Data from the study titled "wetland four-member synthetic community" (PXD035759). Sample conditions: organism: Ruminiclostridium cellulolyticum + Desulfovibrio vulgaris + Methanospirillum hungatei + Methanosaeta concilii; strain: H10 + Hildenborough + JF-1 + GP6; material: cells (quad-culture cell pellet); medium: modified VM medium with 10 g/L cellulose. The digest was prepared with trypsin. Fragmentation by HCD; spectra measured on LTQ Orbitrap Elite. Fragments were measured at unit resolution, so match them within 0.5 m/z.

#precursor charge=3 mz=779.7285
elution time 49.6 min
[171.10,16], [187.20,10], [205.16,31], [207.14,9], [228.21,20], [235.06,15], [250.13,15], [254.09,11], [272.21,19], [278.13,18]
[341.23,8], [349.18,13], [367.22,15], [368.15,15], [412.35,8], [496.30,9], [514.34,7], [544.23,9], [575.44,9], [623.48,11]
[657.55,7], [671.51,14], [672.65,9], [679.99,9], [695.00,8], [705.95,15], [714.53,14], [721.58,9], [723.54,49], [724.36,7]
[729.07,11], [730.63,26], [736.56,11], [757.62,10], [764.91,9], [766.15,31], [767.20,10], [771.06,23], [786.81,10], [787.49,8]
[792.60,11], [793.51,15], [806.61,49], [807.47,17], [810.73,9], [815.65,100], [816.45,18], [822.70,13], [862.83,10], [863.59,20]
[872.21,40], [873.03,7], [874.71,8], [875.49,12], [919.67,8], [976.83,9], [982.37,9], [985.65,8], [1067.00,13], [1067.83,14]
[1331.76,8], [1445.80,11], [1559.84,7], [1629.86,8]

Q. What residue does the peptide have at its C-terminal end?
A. D (aspartate).

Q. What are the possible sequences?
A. VATIEYDPNRTANIALLNYAD (very high, 99%)

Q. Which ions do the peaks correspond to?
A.
815.65: b15^2+
723.54: b13^2+
806.61: b15-H2O^2+
872.21: b16^2+
205.16: y2
771.06: b14-H2O^2+
272.21: b3
171.10: b2
368.15: y3
367.22: b4-H2O
714.53: b13-H2O^2+
1067.00: b19^2+
875.49: y8-NH3
792.60: b7
254.09: b3-H2O
1445.80: b13
496.30: b5-H2O
976.83: b18-H2O^2+ or y17^2+
985.65: b18^2+
1331.76: b12
919.67: b17-H2O^2+
1629.86: b15
514.34: b5
657.55: b12-H2O^2+

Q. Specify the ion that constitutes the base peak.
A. m/z 815.65 represents b15^2+, namely the first 15 residues (VATIEYDPNRTANIA), charge 2+.